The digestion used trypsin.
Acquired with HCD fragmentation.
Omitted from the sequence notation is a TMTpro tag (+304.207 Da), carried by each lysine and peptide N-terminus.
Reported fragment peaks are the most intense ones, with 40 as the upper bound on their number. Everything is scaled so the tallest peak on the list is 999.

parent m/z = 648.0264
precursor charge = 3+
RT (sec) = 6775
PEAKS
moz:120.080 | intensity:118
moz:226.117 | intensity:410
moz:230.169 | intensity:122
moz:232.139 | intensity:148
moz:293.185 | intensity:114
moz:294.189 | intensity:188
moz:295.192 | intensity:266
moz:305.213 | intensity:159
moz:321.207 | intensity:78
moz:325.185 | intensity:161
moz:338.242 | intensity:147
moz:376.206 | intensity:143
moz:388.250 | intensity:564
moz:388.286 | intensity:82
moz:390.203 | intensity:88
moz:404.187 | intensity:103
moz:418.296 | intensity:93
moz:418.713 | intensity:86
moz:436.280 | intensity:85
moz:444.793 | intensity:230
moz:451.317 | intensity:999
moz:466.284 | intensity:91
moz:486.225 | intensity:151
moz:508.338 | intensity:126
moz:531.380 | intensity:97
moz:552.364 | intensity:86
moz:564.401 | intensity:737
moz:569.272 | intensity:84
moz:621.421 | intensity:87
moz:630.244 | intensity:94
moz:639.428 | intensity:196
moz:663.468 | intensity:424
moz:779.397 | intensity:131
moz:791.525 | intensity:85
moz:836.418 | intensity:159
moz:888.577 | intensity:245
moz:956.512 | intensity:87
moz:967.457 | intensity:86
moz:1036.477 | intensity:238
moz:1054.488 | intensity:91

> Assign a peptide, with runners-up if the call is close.
#1 T(+79.97)PPVGMSPQVLK: very strong

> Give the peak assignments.
451.32: y1
564.40: y2
663.47: y3
791.53: y4
888.58: y5
444.79: y5^2
486.23: b1
779.40: b4
836.42: b5
967.46: b6
1054.49: b7
436.28: y5-NH3^2
956.51: b7-H3PO4
1036.48: b7-H2O
226.12: internal PQ
325.19: internal PQV
569.27: internal PPVGMS
305.21: cleaved tag

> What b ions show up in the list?
b1, b4, b5, b6 and b7.

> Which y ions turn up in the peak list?
y1, y2, y3, y4 and y5.

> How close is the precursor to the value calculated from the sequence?
Computed m/z 648.0291, giving -4.2 ppm error.